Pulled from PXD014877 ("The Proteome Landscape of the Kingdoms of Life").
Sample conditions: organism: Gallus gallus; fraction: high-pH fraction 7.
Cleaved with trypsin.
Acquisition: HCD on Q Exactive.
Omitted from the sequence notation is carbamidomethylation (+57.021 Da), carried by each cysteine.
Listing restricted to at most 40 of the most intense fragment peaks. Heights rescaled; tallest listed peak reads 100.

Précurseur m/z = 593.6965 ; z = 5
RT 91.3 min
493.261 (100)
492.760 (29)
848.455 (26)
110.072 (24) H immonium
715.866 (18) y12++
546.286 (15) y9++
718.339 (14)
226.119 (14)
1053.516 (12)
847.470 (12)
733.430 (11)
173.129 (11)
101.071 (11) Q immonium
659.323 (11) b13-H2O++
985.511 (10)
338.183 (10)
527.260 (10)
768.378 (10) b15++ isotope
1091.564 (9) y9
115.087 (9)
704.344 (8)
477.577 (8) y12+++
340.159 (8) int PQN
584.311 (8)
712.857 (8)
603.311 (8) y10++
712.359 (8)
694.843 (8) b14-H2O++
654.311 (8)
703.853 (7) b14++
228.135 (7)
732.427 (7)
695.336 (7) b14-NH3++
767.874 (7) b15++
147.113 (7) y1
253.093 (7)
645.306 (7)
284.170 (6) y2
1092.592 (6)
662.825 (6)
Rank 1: VPGNFHVSTHSATAQPQNPDMTHIIHK [0.60]
Observed mass: 2963.446 Da